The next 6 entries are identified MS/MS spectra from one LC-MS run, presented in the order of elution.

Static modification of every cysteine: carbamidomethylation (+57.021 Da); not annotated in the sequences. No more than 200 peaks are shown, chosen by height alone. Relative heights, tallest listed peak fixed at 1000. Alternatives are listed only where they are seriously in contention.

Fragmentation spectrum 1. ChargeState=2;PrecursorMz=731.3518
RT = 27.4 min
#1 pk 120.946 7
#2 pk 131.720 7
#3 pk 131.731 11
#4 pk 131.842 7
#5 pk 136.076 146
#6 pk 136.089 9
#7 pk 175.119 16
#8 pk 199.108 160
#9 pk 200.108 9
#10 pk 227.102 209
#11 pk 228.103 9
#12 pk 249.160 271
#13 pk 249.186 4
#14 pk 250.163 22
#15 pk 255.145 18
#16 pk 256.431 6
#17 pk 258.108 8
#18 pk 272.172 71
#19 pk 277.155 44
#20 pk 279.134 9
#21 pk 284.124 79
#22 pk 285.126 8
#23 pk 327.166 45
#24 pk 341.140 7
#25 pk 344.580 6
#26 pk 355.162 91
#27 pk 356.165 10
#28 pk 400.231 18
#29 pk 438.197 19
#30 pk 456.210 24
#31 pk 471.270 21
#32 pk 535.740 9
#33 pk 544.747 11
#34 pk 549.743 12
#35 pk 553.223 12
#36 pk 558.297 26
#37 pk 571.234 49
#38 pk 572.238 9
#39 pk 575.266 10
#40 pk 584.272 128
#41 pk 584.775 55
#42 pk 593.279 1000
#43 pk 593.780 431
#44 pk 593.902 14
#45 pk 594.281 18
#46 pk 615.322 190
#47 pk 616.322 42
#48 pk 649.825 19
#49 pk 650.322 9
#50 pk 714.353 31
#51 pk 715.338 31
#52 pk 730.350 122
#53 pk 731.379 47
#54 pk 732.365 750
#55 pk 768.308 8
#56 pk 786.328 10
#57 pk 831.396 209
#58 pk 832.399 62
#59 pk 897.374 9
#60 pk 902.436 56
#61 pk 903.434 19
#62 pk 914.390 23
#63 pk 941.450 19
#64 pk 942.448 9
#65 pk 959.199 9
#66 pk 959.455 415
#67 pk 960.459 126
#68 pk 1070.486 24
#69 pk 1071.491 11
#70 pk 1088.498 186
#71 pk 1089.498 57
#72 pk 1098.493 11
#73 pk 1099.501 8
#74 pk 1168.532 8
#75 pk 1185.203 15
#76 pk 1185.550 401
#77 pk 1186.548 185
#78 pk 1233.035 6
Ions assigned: 175.119 -> y1; 272.172 -> y2; 400.231 -> y3; 471.270 -> y4; 558.297 -> y5; 615.322 -> y6; 831.396 -> y8; 902.436 -> y9; 959.455 -> y10; 1088.498 -> y11; 544.747 -> y11²⁺; 1185.550 -> y12; 593.279 -> y12²⁺; 649.825 -> y13²⁺; 277.155 -> b2; 255.145 -> y2-NH3; 941.450 -> y10-H2O; 1070.486 -> y11-H2O; 1168.532 -> y12-NH3; 584.272 -> y12-H2O²⁺; 714.353 -> b7-H2O; 249.160 -> a2; 199.108 -> internal PE-CO; 227.102 -> internal PE; 258.108 -> internal EGA; 284.124 -> internal PEG; 355.162 -> internal PEGA; 456.210 -> internal PEGAT; 571.234 -> internal PEGATD; 136.076 -> immonium Y; 228.103 -> internal PE isotope; 250.163 -> a2 isotope; 285.126 -> internal PEG isotope; 356.165 -> internal PEGA isotope; 572.238 -> internal PEGATD isotope; 584.775 -> y12-H2O²⁺ isotope; 593.780 -> y12²⁺ isotope; 594.281 -> y12²⁺ 2nd isotope; 616.322 -> y6 isotope; 650.322 -> y13²⁺ isotope; 832.399 -> y8 isotope; 903.434 -> y9 isotope; 942.448 -> y10-H2O isotope; 960.459 -> y10 isotope; 1071.491 -> y11-H2O isotope; 1089.498 -> y11 isotope; 1186.548 -> y12 isotope
Leading candidate: YIPEGATDGSAQPR
Assignment confidence: 0.99
Competing matches: none close
Matched intensity: 80% | Cleavages seen: 12 of 13 | Species: Aspergillus oryzae

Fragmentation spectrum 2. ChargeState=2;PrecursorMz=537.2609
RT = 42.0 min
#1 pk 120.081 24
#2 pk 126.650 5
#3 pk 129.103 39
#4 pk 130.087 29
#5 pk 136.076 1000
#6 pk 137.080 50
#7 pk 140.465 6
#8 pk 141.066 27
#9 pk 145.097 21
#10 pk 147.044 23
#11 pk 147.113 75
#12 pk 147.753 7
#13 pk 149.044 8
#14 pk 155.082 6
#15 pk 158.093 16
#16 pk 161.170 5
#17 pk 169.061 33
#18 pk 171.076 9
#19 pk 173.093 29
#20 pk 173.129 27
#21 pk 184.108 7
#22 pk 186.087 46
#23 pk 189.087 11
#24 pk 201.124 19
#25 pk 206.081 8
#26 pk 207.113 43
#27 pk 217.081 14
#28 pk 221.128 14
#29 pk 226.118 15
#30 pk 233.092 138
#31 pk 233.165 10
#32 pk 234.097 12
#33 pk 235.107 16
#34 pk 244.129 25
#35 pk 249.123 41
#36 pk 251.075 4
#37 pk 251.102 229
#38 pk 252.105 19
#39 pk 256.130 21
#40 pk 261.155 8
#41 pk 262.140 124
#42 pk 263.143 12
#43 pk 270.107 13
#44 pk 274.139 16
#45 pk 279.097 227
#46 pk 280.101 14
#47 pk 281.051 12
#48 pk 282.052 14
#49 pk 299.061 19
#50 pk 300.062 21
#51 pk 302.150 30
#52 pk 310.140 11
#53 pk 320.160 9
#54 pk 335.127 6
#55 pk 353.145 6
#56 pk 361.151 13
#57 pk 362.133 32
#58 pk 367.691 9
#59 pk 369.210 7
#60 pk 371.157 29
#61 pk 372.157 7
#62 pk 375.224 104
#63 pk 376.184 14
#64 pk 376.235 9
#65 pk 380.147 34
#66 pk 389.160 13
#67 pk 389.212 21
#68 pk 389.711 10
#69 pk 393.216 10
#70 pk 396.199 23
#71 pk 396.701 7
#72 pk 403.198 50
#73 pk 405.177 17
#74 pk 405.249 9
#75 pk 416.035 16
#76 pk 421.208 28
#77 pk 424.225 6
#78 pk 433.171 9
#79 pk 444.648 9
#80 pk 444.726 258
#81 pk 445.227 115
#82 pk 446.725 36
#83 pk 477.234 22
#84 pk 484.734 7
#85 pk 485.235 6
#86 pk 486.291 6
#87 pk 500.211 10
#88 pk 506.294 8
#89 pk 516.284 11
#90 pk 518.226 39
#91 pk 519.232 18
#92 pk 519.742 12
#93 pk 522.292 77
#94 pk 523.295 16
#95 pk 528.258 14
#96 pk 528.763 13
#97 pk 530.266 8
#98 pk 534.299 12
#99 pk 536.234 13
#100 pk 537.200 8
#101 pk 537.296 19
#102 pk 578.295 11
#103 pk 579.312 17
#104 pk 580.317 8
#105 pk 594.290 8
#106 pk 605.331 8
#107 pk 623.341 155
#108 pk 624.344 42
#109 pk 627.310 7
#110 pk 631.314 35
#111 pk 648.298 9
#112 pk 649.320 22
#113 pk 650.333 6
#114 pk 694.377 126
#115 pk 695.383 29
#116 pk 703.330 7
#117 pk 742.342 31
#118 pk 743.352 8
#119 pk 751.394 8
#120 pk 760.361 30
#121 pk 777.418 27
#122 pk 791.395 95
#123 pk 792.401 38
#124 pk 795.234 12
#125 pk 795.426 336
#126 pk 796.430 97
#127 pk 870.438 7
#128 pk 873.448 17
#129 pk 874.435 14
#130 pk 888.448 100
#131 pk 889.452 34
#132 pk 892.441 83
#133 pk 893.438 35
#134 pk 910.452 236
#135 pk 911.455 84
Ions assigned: 147.113 -> y1; 262.140 -> y2; 375.224 -> y3; 522.292 -> y4; 623.341 -> y5; 694.377 -> y6; 795.426 -> y7; 910.452 -> y8; 279.097 -> b2; 380.147 -> b3; 129.103 -> y1-H2O; 130.087 -> y1-NH3; 244.129 -> y2-H2O; 605.331 -> y5-H2O; 777.418 -> y7-H2O; 389.212 -> y7-H2O²⁺; 892.441 -> y8-H2O; 446.725 -> y8-H2O²⁺; 362.133 -> b3-H2O; 433.171 -> b4-H2O; 251.102 -> a2; 528.258 -> parent-H2O²⁺; 145.097 -> internal TA-CO; 155.082 -> internal TA-H2O; 173.093 -> internal TA; 189.087 -> internal DT-CO; 217.081 -> internal DT; 221.128 -> internal TF-CO; 249.123 -> internal TF; 256.130 -> internal TAT-H2O; 274.139 -> internal TAT; 302.150 -> internal ATF-H2O; 320.160 -> internal ATF; 376.184 -> internal FID; 421.208 -> internal TATF; 477.234 -> internal TFID; 120.081 -> immonium F; 136.076 -> immonium Y; 137.080 -> immonium Y isotope; 252.105 -> a2 isotope; 263.143 -> y2 isotope; 280.101 -> b2 isotope; 389.711 -> y7-H2O²⁺ isotope; 523.295 -> y4 isotope; 528.763 -> parent-H2O²⁺ isotope; 624.344 -> y5 isotope; 695.383 -> y6 isotope; 796.430 -> y7 isotope; 893.438 -> y8-H2O isotope; 911.455 -> y8 isotope
Leading candidate: YDTATFIDK
Assignment confidence: 0.99
Competing matches: none close
Matched intensity: 66% | Cleavages seen: 8 of 8 | Species: Aspergillus oryzae

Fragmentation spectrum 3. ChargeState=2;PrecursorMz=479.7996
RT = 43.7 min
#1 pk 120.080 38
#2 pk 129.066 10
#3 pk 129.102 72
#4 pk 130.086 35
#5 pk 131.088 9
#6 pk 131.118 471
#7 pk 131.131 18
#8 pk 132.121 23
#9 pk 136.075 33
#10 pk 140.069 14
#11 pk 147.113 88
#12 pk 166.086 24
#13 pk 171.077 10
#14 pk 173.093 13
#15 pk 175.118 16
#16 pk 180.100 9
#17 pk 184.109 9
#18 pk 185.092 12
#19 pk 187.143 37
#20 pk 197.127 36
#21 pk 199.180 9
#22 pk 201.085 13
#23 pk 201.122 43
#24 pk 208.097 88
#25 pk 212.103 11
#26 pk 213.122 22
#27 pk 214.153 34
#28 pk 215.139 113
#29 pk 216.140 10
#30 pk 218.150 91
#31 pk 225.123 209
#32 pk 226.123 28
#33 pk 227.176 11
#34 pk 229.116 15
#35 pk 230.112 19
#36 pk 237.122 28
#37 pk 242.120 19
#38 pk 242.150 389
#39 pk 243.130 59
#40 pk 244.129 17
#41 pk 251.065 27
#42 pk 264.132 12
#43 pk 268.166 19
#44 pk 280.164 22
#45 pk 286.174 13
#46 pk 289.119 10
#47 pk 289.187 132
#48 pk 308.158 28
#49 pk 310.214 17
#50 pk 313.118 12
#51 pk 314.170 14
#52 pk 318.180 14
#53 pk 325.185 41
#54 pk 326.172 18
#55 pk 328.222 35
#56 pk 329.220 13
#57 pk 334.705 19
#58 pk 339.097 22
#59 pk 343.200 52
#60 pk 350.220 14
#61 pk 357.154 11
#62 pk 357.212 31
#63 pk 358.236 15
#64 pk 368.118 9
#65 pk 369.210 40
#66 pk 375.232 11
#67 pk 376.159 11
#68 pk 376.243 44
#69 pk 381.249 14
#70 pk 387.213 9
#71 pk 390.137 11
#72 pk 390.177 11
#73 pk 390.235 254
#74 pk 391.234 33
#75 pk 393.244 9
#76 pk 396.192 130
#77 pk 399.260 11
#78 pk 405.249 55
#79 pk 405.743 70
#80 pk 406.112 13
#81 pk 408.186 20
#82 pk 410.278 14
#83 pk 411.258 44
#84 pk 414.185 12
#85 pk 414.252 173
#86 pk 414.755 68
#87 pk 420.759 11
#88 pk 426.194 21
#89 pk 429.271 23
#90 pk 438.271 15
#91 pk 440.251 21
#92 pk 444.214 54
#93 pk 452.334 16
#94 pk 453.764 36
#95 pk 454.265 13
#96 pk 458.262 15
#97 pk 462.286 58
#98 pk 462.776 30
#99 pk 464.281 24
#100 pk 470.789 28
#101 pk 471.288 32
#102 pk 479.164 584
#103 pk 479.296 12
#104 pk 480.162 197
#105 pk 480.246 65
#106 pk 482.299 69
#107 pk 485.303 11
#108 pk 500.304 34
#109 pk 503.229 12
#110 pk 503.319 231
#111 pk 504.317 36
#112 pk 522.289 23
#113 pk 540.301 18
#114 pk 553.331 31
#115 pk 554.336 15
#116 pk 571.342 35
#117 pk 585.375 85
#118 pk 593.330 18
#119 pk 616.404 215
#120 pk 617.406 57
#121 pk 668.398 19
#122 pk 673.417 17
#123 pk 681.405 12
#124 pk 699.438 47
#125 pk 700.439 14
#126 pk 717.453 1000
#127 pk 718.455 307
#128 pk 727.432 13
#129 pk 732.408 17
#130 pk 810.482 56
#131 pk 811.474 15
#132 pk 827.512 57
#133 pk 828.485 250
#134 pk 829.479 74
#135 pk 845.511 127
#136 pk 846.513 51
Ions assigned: 147.113 -> y1; 218.150 -> y2; 289.187 -> y3; 390.235 -> y4; 503.319 -> y5; 616.404 -> y6; 717.453 -> y7; 845.511 -> y8; 242.150 -> b2; 343.200 -> b3; 129.102 -> y1-H2O; 130.086 -> y1-NH3; 201.122 -> y2-NH3; 699.438 -> y7-H2O; 828.485 -> y8-NH3; 414.252 -> y8-H2O²⁺; 225.123 -> b2-NH3; 325.185 -> b3-H2O; 326.172 -> b3-NH3; 438.271 -> b4-H2O; 214.153 -> a2; 471.288 -> parent-NH3²⁺; 173.093 -> internal TA; 187.143 -> internal TL-CO; 197.127 -> internal TL-H2O; 199.180 -> internal LL-CO; 212.103 -> internal QT-H2O; 215.139 -> internal TL; 227.176 -> internal LL; 230.112 -> internal QT; 244.129 -> internal TAA; 268.166 -> internal LTA-H2O; 286.174 -> internal LTA; 310.214 -> internal TLL-H2O; 328.222 -> internal TLL; 357.212 -> internal LTAA; 399.260 -> internal LLTA; 429.271 -> internal TLLT; 131.088 -> y1-NH3 isotope; 216.140 -> internal TL isotope; 414.755 -> y8-H2O²⁺ isotope; 617.406 -> y6 isotope; 700.439 -> y7-H2O isotope; 718.455 -> y7 isotope; 846.513 -> y8 isotope
Leading candidate: LQTLLTAAK
Assignment confidence: 0.99
Competing matches: none close
Matched intensity: 55% | Cleavages seen: 8 of 8 | Species: Aspergillus oryzae

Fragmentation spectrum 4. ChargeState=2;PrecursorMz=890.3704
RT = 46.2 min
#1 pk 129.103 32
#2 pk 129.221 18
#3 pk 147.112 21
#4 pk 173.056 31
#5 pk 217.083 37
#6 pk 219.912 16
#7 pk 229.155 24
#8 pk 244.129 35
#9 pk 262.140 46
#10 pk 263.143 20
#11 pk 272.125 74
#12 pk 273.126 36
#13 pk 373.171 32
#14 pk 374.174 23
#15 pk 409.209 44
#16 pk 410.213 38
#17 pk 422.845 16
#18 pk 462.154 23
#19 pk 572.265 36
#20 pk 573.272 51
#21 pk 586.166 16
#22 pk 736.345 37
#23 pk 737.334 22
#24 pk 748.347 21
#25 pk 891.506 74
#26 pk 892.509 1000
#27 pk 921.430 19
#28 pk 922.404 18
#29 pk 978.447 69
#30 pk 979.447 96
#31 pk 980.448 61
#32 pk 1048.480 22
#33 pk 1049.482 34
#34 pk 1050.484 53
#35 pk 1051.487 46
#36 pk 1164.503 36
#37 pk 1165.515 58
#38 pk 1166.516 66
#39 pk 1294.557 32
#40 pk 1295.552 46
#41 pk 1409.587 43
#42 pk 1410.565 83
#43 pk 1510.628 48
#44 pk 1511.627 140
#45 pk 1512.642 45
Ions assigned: 147.112 -> y1; 262.140 -> y2; 409.209 -> y3; 572.265 -> y4; 1048.480 -> y9; 173.056 -> b2; 272.125 -> b3; 373.171 -> b4; 129.103 -> y1-H2O; 244.129 -> a3; 263.143 -> y2 isotope
Leading candidate: DGVTDEDAGGQYYFDK
Assignment confidence: 0.90
Competing matches: none close
Matched intensity: 14% | Cleavages seen: 8 of 15 | Species: Aspergillus oryzae

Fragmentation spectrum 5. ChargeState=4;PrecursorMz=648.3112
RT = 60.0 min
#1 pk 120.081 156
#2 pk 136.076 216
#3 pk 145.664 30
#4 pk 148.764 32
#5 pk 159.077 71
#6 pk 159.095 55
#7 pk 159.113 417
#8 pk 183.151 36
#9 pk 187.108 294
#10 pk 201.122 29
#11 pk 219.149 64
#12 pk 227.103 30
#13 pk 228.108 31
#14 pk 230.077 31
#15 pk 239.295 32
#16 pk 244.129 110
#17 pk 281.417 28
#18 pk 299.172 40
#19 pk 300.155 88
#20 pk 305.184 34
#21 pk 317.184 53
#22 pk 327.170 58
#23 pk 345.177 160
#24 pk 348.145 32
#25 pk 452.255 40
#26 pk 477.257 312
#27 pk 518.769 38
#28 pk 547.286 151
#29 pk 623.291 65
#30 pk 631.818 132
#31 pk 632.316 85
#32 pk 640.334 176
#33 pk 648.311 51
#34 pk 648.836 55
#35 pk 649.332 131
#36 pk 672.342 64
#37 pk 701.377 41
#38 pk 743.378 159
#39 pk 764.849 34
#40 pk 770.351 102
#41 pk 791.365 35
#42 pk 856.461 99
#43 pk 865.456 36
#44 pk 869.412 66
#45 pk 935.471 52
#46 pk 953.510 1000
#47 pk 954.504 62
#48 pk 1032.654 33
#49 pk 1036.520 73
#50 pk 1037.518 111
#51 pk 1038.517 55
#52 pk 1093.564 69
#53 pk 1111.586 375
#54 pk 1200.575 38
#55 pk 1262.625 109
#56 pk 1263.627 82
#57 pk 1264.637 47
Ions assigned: 701.377 -> y5; 935.471 -> y7; 1036.520 -> y8; 518.769 -> y8²⁺; 1262.625 -> y10; 631.818 -> y10²⁺; 770.351 -> b7; 869.412 -> b8; 1037.518 -> b10; 1200.575 -> b11; 623.291 -> b6-H2O; 219.149 -> a2; 120.081 -> immonium F; 136.076 -> immonium Y; 632.316 -> y10²⁺ isotope; 1038.517 -> b10 isotope; 1263.627 -> y10 isotope; 1264.637 -> y10 2nd isotope
Leading candidate: VFEAGHEVPAYQPETAYEIFHR
Assignment confidence: 0.90
Competing matches: none close
Matched intensity: 25% | Cleavages seen: 8 of 21 | Species: Aspergillus oryzae

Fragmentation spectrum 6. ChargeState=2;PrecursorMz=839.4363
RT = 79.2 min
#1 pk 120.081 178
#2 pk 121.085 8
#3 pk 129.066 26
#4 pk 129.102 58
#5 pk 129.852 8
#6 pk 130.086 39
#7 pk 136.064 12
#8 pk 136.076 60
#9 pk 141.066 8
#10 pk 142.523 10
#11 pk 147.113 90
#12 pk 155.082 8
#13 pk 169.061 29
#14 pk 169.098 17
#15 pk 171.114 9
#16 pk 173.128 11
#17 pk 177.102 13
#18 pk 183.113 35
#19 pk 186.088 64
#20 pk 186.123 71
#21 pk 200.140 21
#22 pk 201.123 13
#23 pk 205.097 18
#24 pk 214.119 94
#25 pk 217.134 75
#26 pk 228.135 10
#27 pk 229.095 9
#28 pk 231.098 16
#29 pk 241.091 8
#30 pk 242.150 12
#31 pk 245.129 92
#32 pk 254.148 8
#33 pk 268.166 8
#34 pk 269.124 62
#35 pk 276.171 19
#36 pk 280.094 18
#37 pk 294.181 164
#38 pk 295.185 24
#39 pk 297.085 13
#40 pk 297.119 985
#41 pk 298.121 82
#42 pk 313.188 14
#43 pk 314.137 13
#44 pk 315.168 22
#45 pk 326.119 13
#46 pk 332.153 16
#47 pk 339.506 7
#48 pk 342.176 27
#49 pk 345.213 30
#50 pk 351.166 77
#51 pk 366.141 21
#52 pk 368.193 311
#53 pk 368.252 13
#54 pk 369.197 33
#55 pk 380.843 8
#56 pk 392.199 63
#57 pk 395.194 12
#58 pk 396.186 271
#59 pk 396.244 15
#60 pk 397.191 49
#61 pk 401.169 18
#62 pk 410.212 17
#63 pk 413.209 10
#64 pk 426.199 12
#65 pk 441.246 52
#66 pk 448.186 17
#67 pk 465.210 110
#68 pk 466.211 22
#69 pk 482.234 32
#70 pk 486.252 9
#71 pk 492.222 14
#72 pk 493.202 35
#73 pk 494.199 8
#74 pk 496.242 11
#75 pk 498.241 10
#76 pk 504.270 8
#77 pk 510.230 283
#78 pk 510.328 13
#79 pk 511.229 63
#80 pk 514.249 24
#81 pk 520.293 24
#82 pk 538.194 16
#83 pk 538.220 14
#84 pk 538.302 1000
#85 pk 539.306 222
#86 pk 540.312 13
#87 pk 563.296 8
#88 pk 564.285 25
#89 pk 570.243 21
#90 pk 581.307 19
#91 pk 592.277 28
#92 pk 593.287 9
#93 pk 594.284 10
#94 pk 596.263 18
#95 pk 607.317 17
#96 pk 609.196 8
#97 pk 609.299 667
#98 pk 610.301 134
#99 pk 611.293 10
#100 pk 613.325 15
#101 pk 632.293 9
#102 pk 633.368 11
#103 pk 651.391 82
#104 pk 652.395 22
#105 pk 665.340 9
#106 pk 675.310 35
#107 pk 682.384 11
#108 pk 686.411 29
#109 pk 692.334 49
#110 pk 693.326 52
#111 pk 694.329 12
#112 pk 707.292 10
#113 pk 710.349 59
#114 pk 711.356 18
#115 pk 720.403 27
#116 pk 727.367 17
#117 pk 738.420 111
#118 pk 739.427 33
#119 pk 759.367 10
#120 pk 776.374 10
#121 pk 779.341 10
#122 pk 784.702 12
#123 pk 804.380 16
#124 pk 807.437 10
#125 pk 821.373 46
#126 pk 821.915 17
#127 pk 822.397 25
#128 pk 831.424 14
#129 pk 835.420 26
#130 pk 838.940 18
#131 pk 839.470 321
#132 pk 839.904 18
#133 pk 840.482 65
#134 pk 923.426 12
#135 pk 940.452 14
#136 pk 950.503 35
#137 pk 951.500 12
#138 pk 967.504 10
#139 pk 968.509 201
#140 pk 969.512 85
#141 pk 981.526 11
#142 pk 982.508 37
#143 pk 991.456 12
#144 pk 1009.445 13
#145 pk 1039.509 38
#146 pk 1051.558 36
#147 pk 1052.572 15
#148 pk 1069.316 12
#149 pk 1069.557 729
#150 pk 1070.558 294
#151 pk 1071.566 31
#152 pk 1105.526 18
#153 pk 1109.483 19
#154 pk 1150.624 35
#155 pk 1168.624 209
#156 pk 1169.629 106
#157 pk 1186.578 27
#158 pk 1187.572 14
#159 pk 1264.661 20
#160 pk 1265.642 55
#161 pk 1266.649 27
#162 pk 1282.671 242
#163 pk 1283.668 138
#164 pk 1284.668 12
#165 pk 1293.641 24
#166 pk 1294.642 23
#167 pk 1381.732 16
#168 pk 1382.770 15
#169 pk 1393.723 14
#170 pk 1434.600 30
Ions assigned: 147.113 -> y1; 294.181 -> y2; 441.246 -> y3; 538.302 -> y4; 651.391 -> y5; 738.420 -> y6; 968.509 -> y8; 1069.557 -> y9; 1168.624 -> y10; 1282.671 -> y11; 1381.732 -> y12; 169.061 -> b2; 297.119 -> b3; 396.186 -> b4; 510.230 -> b5; 609.299 -> b6; 710.349 -> b7; 129.102 -> y1-H2O; 130.086 -> y1-NH3; 276.171 -> y2-H2O; 520.293 -> y4-H2O; 720.403 -> y6-H2O; 950.503 -> y8-H2O; 1051.558 -> y9-H2O; 1150.624 -> y10-H2O; 1264.661 -> y11-H2O; 1265.642 -> y11-NH3; 280.094 -> b3-NH3; 492.222 -> b5-H2O; 493.202 -> b5-NH3; 592.277 -> b6-NH3; 692.334 -> b7-H2O; 693.326 -> b7-NH3; 821.373 -> b8-H2O; 141.066 -> a2; 269.124 -> a3; 368.193 -> a4; 482.234 -> a5; 581.307 -> a6; 173.128 -> internal VT-CO; 183.113 -> internal VT-H2O; 186.088 -> internal GQ; 186.123 -> internal VN-CO; 200.140 -> internal QV-CO; 201.123 -> internal VT; 214.119 -> internal VN; 217.134 -> internal PF-CO; 228.135 -> internal QV; 231.098 -> internal TE; 245.129 -> internal PF; 313.188 -> internal VNV; 315.168 -> internal NVT; 342.176 -> internal QVN; 392.199 -> internal PFF; 120.081 -> immonium F; 121.085 -> immonium F isotope; 295.185 -> y2 isotope; 298.121 -> b3 isotope; 369.197 -> a4 isotope; 397.191 -> b4 isotope; 511.229 -> b5 isotope; 539.306 -> y4 isotope; 540.312 -> y4 2nd isotope; 610.301 -> b6 isotope; 652.395 -> y5 isotope; 694.329 -> b7-NH3 isotope; 711.356 -> b7 isotope; 739.427 -> y6 isotope; 951.500 -> y8-H2O isotope; 969.512 -> y8 isotope; 1070.558 -> y9 isotope; 1071.566 -> y9 2nd isotope; 1169.629 -> y10 isotope; 1266.649 -> y11-NH3 isotope; 1283.668 -> y11 isotope; 1284.668 -> y11 2nd isotope
Leading candidate: [-17.0265]-QGQVNVTETSLPFFK
Assignment confidence: 0.90
Competing matches: none close
Matched intensity: 81% | Cleavages seen: 12 of 14 | Species: Aspergillus oryzae

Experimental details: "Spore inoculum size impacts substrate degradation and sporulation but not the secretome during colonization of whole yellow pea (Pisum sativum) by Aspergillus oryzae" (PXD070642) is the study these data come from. The study's record names Lathyrus oleraceus and Aspergillus oryzae RIB40. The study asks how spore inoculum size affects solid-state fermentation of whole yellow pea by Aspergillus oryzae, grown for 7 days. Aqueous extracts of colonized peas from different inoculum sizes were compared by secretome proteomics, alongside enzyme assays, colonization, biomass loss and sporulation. Sample details: material: aqueous extract of colonized pea; time: 7 days; medium: whole yellow pea (solid-state fermentation). Cleavage enzyme: trypsin. Data acquired on Orbitrap Exploris 480.